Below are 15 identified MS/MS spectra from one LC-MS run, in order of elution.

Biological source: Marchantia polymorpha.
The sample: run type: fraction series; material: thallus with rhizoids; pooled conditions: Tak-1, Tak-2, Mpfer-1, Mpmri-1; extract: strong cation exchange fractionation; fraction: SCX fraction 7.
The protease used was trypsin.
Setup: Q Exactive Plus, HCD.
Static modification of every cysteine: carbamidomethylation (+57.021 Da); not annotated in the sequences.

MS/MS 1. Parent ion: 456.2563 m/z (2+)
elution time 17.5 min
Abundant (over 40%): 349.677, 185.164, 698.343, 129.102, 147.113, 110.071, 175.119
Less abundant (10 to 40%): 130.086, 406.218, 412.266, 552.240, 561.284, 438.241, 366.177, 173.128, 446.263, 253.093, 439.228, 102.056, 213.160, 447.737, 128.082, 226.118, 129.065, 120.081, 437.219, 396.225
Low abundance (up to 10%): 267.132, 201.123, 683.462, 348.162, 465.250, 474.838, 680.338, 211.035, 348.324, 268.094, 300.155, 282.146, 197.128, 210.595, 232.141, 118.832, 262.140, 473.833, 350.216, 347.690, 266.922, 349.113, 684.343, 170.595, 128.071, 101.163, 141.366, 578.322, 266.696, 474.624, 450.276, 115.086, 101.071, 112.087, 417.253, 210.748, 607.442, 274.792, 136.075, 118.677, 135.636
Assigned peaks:
147.113	y1
262.140	y2
446.263	y4
561.284	y5
698.343	y6
349.677	y6^2+
406.218	y7^2+
213.160	b2
350.216	b3
465.250	b4
578.322	b5
129.102	y1-H2O
130.086	y1-NH3
680.338	y6-H2O
185.164	a2
253.093	internal-HD
300.155	internal-DIA
366.177	internal-IHD
110.071	imm. H
Proposed sequence: VIHDIADK isolated at M+1 (prob. 99%)
Matched intensity: 55%
Cleavages seen: 7 of 7
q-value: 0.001
Residues whose order the peaks leave open: none

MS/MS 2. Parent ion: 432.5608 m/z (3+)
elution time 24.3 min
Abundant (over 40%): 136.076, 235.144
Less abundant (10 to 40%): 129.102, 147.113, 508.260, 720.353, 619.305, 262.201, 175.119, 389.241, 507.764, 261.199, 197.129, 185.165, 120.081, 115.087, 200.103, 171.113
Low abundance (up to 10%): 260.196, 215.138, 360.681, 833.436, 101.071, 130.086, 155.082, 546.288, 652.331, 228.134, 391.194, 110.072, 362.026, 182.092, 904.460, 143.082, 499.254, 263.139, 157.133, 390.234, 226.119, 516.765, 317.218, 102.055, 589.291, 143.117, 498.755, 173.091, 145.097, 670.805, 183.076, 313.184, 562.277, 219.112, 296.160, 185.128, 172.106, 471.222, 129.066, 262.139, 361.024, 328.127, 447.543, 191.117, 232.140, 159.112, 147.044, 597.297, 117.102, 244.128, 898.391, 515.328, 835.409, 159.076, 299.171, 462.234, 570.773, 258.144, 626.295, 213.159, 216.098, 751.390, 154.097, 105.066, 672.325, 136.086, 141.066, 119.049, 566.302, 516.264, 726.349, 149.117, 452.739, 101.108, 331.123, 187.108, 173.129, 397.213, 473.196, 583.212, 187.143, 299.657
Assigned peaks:
147.113	y1
262.139	y2
390.234	y3
562.277	y5
619.305	y6
720.353	y7
360.681	y7^2+
833.436	y8
452.739	y9^2+
516.765	y10^2+
566.302	y11^2+
263.139	b2
391.194	b3
462.234	b4
129.102	y1-H2O
130.086	y1-NH3
244.128	y2-H2O
187.108	y3-NH3^2+
507.764	y10-H2O^2+
508.260	b10-H2O^2+
235.144	a2
141.066	internal-TG-H2O
157.133	internal-AL-CO
159.076	internal-TG
172.106	internal-QA-CO
185.128	internal-AL
187.143	internal-LT-CO
197.129	internal-LT-H2O
200.103	internal-QA
215.138	internal-LT
216.098	internal-TGG
228.134	internal-VQ
299.171	internal-VQA
313.184	internal-QAL
331.123	internal-TGGD
101.071	imm. Q
101.108	imm. K
136.076	imm. Y
Proposed sequence: YVQALTGGDKDK isolated at M+1 (prob. 99%)
Matched intensity: 57%
Cleavages seen: 10 of 11
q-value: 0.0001
Residues whose order the peaks leave open: G8-D9

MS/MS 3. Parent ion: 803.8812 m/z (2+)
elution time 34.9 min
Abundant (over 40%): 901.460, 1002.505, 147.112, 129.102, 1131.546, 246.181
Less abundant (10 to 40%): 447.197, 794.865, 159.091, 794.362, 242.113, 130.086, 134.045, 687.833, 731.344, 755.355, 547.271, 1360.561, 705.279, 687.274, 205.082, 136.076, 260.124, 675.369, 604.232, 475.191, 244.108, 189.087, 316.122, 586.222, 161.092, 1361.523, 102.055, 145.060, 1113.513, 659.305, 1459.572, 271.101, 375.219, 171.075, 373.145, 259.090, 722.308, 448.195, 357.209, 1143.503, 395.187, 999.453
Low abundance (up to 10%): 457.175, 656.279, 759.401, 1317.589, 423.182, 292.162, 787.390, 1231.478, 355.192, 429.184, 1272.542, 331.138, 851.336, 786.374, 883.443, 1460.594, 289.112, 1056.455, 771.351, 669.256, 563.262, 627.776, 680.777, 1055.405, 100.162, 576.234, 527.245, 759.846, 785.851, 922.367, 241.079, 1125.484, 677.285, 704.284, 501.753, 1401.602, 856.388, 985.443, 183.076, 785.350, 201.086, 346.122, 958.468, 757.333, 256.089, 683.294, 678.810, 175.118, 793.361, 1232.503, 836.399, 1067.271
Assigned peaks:
147.112	y1
246.181	y2
375.219	y3
547.271	y5
675.369	y6
901.460	y8
1002.505	y9
501.753	y9^2+
1131.546	y10
687.833	y12^2+
731.344	y13^2+
759.846	y14^2+
145.060	b2
289.112	b4
475.191	b5
604.232	b6
705.279	b7
1360.561	b13
680.777	b13^2+
129.102	y1-H2O
130.086	y1-NH3
357.209	y3-H2O
787.390	y7-NH3
883.443	y8-H2O
678.810	y12-H2O^2+
271.101	b4-H2O
457.175	b5-H2O
586.222	b6-H2O
687.274	b7-H2O
447.197	a5
677.285	a7
794.362	precursor-H2O^2+
794.865	precursor-NH3^2+
244.108	internal-GW
331.138	internal-SGW
527.245	internal-PEKGD
102.055	imm. E
159.091	imm. W
Proposed sequence: SGSGWETPEKGDEVK isolated at M+1 (prob. 90%)
Matched intensity: 60%
Cleavages seen: 12 of 14
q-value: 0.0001
Residues whose order the peaks leave open: P8-E9, G11-D12

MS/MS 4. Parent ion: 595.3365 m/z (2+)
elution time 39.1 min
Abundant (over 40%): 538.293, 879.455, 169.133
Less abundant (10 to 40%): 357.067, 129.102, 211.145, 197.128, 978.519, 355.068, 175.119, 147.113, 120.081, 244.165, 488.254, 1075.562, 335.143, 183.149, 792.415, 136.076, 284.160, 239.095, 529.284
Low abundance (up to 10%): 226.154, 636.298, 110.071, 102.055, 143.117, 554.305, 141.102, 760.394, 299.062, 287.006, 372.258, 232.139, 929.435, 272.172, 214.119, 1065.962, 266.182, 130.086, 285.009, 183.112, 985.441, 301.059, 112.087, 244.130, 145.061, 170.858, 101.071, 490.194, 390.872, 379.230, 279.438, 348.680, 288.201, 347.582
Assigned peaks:
147.113	y1
244.165	y2
372.258	y3
792.415	y7
879.455	y8
978.519	y9
1075.562	y10
538.293	y10^2+
211.145	b2
129.102	y1-H2O
130.086	y1-NH3
226.154	y2-H2O
529.284	y10-H2O^2+
379.230	b4-H2O
183.149	a2
145.061	internal-SG
169.133	internal-PV-CO
197.128	internal-PV
244.130	internal-DK
284.160	internal-PVS
120.081	imm. F
Proposed sequence: IPVSGTFDKPK isolated at M+1 (prob. 99%)
Matched intensity: 61%
Cleavages seen: 7 of 10
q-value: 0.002
Residues whose order the peaks leave open: G5-D8

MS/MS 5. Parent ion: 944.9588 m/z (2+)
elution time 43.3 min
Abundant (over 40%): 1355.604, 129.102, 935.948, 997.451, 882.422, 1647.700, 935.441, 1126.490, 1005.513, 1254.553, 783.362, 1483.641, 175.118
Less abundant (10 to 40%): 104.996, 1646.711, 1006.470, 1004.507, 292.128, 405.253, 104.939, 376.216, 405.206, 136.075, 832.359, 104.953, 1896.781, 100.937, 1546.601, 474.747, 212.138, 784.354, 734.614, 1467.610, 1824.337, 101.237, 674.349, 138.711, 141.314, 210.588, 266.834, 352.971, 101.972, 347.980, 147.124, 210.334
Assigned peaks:
175.118	y1
405.206	y3
783.362	y6
882.422	y7
997.451	y8
1126.490	y9
1254.553	y10
1355.604	y11
1483.641	y12
1646.711	y13
405.253	b3
1006.470	b8
784.354	b13-NH3^2+
935.441	precursor-H2O^2+
935.948	precursor-NH3^2+
292.128	internal-YQ
136.075	imm. Y
Proposed sequence: KLYQTQEDVYNTTER isolated at M+1 (prob. 99%)
Matched intensity: 54%
Cleavages seen: 10 of 14
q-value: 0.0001
Residues whose order the peaks leave open: K1-L2, Y10-T12, T13-E14

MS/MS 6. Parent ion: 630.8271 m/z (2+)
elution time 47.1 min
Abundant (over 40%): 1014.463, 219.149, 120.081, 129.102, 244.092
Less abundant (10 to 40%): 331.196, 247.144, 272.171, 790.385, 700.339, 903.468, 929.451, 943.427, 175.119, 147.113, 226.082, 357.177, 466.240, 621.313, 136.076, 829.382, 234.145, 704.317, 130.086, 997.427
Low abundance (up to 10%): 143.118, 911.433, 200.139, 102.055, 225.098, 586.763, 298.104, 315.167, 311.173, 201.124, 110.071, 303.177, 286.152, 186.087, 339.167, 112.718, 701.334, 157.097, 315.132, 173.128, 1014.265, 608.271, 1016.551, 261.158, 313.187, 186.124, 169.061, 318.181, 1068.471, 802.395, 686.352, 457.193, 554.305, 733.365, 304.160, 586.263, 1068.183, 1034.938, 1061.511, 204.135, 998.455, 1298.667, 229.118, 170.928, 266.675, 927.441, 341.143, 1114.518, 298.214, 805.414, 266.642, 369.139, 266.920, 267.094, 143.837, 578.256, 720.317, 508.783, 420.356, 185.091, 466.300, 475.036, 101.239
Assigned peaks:
147.113	y1
234.145	y2
331.196	y3
733.365	y6
790.385	y7
903.468	y8
1016.551	y9
508.783	y9^2+
244.092	b2
357.177	b3
929.451	b8
129.102	y1-H2O
130.086	y1-NH3
313.187	y3-H2O
226.082	b2-H2O
339.167	b3-H2O
911.433	b8-H2O
102.055	a1
621.313	precursor-H2O^2+
Proposed sequence: ENILGMRDPSK isolated at M+1 (prob. 99%)
Matched intensity: 32%
Cleavages seen: 7 of 10
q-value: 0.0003
Residues whose order the peaks leave open: E1-N2, M6-D8

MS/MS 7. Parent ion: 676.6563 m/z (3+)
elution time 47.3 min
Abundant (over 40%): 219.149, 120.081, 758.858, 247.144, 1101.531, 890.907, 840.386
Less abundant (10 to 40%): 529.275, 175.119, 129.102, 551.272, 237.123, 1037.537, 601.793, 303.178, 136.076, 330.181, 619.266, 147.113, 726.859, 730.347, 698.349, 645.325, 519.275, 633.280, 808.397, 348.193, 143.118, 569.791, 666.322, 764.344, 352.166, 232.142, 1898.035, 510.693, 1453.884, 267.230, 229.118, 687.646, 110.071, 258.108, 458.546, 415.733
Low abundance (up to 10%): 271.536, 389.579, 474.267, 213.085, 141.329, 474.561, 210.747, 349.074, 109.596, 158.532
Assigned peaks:
175.119	y1
303.178	y2
529.275	y4
1101.531	y9
551.272	y9^2+
601.793	y10^2+
666.322	y11^2+
730.347	y13^2+
758.858	y14^2+
840.386	y15^2+
890.907	y16^2+
247.144	b2
348.193	b3
1037.537	y9-CH4SO
519.275	y9-CH4SO^2+
698.349	y13-CH4SO^2+
726.859	y14-CH4SO^2+
330.181	b3-H2O
219.149	a2
258.108	internal-EQ
120.081	imm. F
136.076	imm. Y
Proposed sequence: VFTYGGAETPEAM(ox)KPEQR isolated at M+1 (prob. 98%)
Matched intensity: 66%
Cleavages seen: 10 of 17
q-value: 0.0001
Residues whose order the peaks leave open: V1-F2, G6-A7, P10-K14, P15-E16

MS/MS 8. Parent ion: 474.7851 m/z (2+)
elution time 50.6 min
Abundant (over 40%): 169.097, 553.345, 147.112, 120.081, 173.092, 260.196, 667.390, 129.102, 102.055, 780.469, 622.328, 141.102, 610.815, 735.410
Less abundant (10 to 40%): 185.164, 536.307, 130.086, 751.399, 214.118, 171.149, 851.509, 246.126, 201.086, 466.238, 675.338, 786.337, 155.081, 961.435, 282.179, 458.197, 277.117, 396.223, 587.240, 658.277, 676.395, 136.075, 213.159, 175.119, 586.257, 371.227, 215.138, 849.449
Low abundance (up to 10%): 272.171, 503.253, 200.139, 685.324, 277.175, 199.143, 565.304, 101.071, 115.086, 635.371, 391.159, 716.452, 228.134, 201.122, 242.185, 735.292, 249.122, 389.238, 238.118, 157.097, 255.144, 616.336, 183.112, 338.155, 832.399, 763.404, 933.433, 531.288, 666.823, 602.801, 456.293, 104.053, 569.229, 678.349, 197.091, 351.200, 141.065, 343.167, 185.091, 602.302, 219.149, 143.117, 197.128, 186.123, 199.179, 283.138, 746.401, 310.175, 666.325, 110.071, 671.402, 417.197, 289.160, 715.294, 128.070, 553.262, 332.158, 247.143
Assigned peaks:
175.119	y1
272.171	y2
456.293	y4
553.345	y5
277.175	y5^2+
667.390	y6
780.469	y7
851.509	y8
169.097	b2
282.179	b3
396.223	b4
255.144	y2-NH3
141.102	a2
283.138	internal-NPA
Proposed sequence: PAINPALPR (prob. 99%)
Mass error: +0.4 ppm
Matched intensity: 25%
Cleavages seen: 7 of 8
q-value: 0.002
Residues whose order the peaks leave open: A6-L7

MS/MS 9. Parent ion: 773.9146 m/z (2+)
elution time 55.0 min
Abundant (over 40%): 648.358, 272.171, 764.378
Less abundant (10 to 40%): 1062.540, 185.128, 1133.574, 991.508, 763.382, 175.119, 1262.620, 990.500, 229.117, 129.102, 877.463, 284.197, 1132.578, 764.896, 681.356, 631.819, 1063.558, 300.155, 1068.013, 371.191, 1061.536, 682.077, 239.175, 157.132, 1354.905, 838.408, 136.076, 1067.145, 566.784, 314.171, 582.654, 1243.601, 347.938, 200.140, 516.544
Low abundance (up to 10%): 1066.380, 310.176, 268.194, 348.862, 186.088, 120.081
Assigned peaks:
175.119	y1
272.171	y2
648.358	y6
763.382	y7
990.500	y9
1061.536	y10
1132.578	y11
185.128	b2
284.197	b3
1243.601	y12-H2O
157.132	a2
300.155	internal-AVE
371.191	internal-AVEA
991.508	y9 13C
1062.540	y10 13C
1133.574	y11 13C
Proposed sequence: LAVEAANIDPAAHPR isolated at M+2 (prob. 99%)
Matched intensity: 54%
Cleavages seen: 9 of 14
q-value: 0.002
Residues whose order the peaks leave open: L1-A2, N7-I8, P10-H13

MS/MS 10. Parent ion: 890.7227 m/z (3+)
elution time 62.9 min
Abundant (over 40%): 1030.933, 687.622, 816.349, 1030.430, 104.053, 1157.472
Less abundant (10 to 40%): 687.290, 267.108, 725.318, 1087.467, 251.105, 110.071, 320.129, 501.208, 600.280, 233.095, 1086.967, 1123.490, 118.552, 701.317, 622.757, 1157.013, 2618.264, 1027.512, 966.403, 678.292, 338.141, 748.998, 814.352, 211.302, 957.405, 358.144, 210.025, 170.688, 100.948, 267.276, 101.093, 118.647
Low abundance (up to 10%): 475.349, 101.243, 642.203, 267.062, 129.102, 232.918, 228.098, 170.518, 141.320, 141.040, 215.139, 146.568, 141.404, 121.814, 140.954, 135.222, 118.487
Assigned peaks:
251.105	y2
267.108	b2
338.141	b3
501.208	b4
600.280	b5
701.317	b6
816.349	b7
1157.472	b10
814.352	b14^2+
1030.430	b18^2+
1086.967	b19^2+
233.095	y2-H2O
320.129	b3-H2O
687.290	b12-H2O^2+
1157.013	b21-H2O^2+
104.053	imm. M
110.071	imm. H
1030.933	b18^2+ 13C
1087.467	b19^2+ 13C
Proposed sequence: HEAYVTDPEDPHHVSSEEIASSMT isolated at M+2 (prob. 90%)
Matched intensity: 58%
Cleavages seen: 11 of 23
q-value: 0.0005
Residues whose order the peaks leave open: H1-E2, P8-D10, P11-V14, S15-E18, A20-S22, M23-T24

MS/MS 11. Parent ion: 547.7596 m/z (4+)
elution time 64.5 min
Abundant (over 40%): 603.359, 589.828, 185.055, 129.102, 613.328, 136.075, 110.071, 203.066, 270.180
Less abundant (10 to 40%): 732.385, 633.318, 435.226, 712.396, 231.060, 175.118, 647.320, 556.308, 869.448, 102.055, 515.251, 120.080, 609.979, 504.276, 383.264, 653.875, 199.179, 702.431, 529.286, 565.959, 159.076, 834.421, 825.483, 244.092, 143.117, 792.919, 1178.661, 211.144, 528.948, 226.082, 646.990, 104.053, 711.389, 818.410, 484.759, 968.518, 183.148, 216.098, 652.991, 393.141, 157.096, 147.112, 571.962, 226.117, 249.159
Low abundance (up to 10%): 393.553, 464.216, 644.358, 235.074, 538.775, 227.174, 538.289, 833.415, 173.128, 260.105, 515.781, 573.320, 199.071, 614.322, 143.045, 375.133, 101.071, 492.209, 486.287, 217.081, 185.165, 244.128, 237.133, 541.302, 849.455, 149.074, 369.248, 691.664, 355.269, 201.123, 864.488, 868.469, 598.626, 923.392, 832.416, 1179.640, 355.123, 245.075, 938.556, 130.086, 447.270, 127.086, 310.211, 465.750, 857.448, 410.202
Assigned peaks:
175.118	y1
504.276	y4
633.318	y5
732.385	y6
869.448	y7
435.226	y7^2+
968.518	y8
484.759	y8^2+
541.302	y9^2+
1178.661	y10
589.828	y10^2+
393.553	y10^3+
653.875	y11^2+
711.389	y12^2+
792.919	y13^2+
528.948	y13^3+
857.448	y14^2+
571.962	y14^3+
609.979	y15^3+
652.991	y16^3+
231.060	b2
244.128	y4-NH3^2+
203.066	a2
310.211	internal-PIV
447.270	internal-PIVH
102.055	imm. E
110.071	imm. H
136.075	imm. Y
529.286	y13^3+ 13C
Proposed sequence: DDENEYDKPIVHVESIER isolated at M+1 (prob. 90%); DDEN(deam)EYDKPIVHVESIER (prob. 5%)
Matched intensity: 38%
Cleavages seen: 14 of 17
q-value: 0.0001
Residues whose order the peaks leave open: S15-E17

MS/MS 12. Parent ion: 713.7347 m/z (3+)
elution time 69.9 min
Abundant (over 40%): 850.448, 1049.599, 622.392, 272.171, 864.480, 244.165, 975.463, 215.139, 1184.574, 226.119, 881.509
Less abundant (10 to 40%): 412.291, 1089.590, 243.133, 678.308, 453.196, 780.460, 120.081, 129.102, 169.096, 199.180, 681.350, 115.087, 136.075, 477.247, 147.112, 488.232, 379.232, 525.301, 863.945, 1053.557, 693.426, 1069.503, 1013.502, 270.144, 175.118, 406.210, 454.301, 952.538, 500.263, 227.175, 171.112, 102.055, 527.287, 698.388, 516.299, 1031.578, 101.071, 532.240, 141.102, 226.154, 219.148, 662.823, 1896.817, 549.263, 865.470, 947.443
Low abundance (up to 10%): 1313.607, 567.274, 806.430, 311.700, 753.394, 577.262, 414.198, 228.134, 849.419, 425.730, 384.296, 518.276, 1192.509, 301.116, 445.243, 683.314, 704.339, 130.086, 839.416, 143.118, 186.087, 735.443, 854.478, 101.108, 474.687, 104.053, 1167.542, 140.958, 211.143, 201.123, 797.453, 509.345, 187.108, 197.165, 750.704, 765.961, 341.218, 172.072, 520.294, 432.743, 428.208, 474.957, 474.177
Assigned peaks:
147.112	y1
244.165	y2
454.301	y4
622.392	y6
311.700	y6^2+
693.426	y7
780.460	y8
881.509	y9
952.538	y10
1049.599	y11
525.301	y11^2+
863.945	y17^2+
412.291	b4
509.345	b5
735.443	b7
864.480	b8
432.743	b8^2+
1089.590	b10
129.102	y1-H2O
130.086	y1-NH3
226.154	y2-H2O
1031.578	y11-H2O
516.299	y11-H2O^2+
806.430	y16-H2O^2+
141.102	b3-H2O^2+
101.108	a1
384.296	a4
270.144	internal-PAT
379.232	internal-PAPI
453.196	internal-PPEE
678.308	internal-PPEEPQ
101.071	imm. Q
102.055	imm. E
Proposed sequence: KLGLPPEEPQPATSAPAPIPK isolated at M+1 (prob. 99%)
Matched intensity: 41%
Cleavages seen: 13 of 20
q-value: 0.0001
Residues whose order the peaks leave open: K1-L4, P6-E7, P9-Q10, P16-A17, P18-I19

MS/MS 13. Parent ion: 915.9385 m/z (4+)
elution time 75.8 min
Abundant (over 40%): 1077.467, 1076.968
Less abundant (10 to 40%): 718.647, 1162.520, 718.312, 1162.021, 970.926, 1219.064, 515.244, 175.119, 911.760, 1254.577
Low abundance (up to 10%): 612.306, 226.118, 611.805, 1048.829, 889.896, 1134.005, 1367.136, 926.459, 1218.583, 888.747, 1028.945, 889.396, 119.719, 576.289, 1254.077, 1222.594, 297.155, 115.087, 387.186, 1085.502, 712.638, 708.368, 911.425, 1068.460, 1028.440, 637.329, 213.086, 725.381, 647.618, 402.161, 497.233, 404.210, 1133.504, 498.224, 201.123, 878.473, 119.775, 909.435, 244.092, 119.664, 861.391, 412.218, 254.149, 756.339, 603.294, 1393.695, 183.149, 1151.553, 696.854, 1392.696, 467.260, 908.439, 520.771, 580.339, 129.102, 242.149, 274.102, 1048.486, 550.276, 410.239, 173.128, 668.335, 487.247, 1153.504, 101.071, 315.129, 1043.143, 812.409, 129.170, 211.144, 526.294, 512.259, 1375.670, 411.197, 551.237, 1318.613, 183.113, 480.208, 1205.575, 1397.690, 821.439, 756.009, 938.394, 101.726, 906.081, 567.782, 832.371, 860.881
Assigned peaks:
175.119	y1
551.237	y5
938.394	y8
832.371	y15^2+
860.881	y16^2+
889.396	y17^2+
970.926	y18^2+
647.618	y18^3+
1028.440	y19^2+
1076.968	y20^2+
718.312	y20^3+
1133.504	y21^2+
756.009	y21^3+
1162.021	y22^2+
1254.077	y24^2+
911.425	y26^3+
1048.486	y30^3+
201.123	b2
387.186	b4
515.244	b5
612.306	b6
725.381	b7
812.409	b8
926.459	b9
1151.553	b11
1222.594	b12
1392.696	b14
1068.460	y20-NH3^2+
1153.504	y22-NH3^2+
183.113	b2-H2O
254.149	b3-H2O
497.233	b5-H2O
498.224	b5-NH3
908.439	b9-H2O
909.435	b9-NH3
1205.575	b12-NH3
1375.670	b14-NH3
173.128	a2
487.247	a5
242.149	internal-ALG
274.102	internal-SAD
297.155	internal-PQA
315.129	internal-ADQ
402.161	internal-SADQ
410.239	internal-PQAL
411.197	internal-NPQA
412.218	internal-PLSN
467.260	internal-PQALG
580.339	internal-PQALGL
637.329	internal-PLSNPQ
101.071	imm. Q
718.647	y20^3+ 13C
756.339	y21^3+ 13C
861.391	y16^2+ 13C
889.896	y17^2+ 13C
911.760	y26^3+ 13C
1028.945	y19^2+ 13C
1048.829	y30^3+ 13C
1077.467	y20^2+ 13C
1134.005	y21^2+ 13C
1162.520	y22^2+ 13C
1254.577	y24^2+ 13C
1393.695	b14 13C
Proposed sequence: LSADQPLSNPQALGLPDYGGNAGRPTESHYSSSDR isolated at M+3 (prob. 99%)
Matched intensity: 79%
Cleavages seen: 20 of 34
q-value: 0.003
Residues whose order the peaks leave open: L1-S2, A3-D4, P10-Q11, N21-E27, S28-Y30, S31-D34

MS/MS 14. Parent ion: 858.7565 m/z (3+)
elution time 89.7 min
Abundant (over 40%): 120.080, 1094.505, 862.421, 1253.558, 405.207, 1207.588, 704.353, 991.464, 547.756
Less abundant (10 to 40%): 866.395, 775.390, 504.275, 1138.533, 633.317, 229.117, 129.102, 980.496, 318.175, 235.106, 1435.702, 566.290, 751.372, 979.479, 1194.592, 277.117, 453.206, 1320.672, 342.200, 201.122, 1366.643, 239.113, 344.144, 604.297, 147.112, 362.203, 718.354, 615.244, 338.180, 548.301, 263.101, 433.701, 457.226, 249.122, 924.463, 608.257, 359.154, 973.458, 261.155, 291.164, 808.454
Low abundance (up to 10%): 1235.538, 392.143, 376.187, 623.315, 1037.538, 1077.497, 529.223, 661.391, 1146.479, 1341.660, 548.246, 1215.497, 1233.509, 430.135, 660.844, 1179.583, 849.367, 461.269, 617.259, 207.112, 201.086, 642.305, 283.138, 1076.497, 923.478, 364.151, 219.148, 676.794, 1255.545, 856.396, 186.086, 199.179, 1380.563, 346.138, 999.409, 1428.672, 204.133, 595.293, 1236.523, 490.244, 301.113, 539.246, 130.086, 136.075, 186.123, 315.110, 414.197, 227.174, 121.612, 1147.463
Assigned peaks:
147.112	y1
261.155	y2
318.175	y3
405.207	y4
504.275	y5
633.317	y6
704.353	y7
775.390	y8
862.421	y9
991.464	y10
1138.533	y11
1253.558	y12
1366.643	y13
239.113	b2
338.180	b3
453.206	b4
566.290	b5
623.315	b6
751.372	b7
376.187	b7^2+
866.395	b8
433.701	b8^2+
979.479	b9
490.244	b9^2+
1094.505	b10
547.756	b10^2+
1207.588	b11
604.297	b11^2+
1320.672	b12
660.844	b12^2+
1435.702	b13
718.354	b13^2+
129.102	y1-H2O
130.086	y1-NH3
973.458	y10-H2O
1235.538	y12-H2O
1236.523	y12-NH3
849.367	b8-NH3
1076.497	b10-H2O
539.246	b10-NH3^2+
595.293	b11-H2O^2+
186.086	internal-GQ
199.179	internal-LL-CO
201.086	internal-AE
201.122	internal-DL-CO
227.174	internal-LL
229.117	internal-DL
235.106	internal-DF-CO
249.122	internal-FE-CO
263.101	internal-DF
277.117	internal-FE
301.113	internal-GQD
342.200	internal-LDL
344.144	internal-DLD
346.138	internal-FES-H2O
359.154	internal-ESAA
364.151	internal-FES
392.143	internal-DFE
414.197	internal-DLGQ
457.226	internal-DLDL
120.080	imm. F
1077.497	b10-H2O 13C
Proposed sequence: THVDLGQDLDLLDFESAAEVSGNK isolated at M+1 (prob. 90%)
Matched intensity: 82%
Cleavages seen: 22 of 23
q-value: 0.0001
Residues whose order the peaks leave open: T1-H2

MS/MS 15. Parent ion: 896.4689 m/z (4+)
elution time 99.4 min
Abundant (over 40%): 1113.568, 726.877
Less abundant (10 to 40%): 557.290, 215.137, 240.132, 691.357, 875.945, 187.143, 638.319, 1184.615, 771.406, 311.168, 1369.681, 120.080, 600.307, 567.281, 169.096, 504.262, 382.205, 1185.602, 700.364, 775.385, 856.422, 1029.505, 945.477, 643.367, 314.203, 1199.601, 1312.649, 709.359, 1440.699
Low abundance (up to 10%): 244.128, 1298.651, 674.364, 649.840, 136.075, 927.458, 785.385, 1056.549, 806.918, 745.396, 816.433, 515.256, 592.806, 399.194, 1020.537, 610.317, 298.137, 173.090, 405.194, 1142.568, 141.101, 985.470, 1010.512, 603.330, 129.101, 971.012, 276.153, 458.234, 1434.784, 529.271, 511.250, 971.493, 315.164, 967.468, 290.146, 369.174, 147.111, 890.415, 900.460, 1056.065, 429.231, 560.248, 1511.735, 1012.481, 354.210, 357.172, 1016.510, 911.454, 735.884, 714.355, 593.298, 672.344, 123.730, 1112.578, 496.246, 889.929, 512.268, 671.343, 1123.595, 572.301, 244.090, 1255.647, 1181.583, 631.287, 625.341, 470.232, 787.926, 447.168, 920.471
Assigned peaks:
147.111	y1
276.153	y2
405.194	y3
504.262	y4
603.330	y5
674.364	y6
745.396	y7
816.433	y8
945.477	y9
1016.510	y10
1113.568	y11
557.290	y11^2+
1184.615	y12
592.806	y12^2+
1255.647	y13
1312.649	y14
1369.681	y15
1440.699	y16
1511.735	y17
875.945	y20^2+
911.454	y21^2+
215.137	b2
314.203	b3
429.231	b4
643.367	b6
771.406	b7
900.460	b8
1029.505	b9
1142.568	b10
1199.601	b11
1298.651	b12
129.101	y1-H2O
927.458	y9-H2O
512.268	b5-H2O
625.341	b6-H2O
1012.481	b9-NH3
1181.583	b11-H2O
187.143	a2
141.101	internal-AP-CO
169.096	internal-AP
173.090	internal-TA
240.132	internal-APA
244.128	internal-TAA
290.146	internal-AAF
298.137	internal-PAE
311.168	internal-APAA
315.164	internal-TAAA
369.174	internal-APAE
382.205	internal-PAAAA
511.250	internal-PAEAAA
120.080	imm. F
Proposed sequence: TLVDTLQEELGVTAAAFAPAAAAGGAAPAEAAAVVEEK isolated at M+2 (prob. 99%)
Matched intensity: 61%
Cleavages seen: 29 of 37
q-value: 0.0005
Residues whose order the peaks leave open: T1-L2, T5-L6, T13-F17, P19-A21